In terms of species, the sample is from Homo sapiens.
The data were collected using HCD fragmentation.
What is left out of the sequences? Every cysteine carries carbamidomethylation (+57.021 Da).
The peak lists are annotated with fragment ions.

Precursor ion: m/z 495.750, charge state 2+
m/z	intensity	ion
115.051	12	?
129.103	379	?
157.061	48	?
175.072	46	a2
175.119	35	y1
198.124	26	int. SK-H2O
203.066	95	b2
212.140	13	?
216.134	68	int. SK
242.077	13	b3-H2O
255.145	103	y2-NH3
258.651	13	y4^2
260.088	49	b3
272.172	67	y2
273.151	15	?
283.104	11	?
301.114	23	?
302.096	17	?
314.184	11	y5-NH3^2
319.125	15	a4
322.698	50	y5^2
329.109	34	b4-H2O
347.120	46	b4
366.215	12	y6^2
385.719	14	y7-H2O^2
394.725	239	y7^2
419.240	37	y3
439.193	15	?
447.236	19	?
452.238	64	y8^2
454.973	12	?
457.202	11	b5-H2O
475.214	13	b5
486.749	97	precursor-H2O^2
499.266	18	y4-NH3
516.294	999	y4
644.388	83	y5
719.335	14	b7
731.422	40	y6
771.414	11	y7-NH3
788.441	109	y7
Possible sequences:
1. SDGSKPFPR [90%]
Modified residues: none; Formula: C43H67N13O14; Explained intensity: 81%; Protein: Group XIIA secretory phospholipase A2 (PLA2G12A, Q9BZM1); Precursor neutral mass: 989.485 Da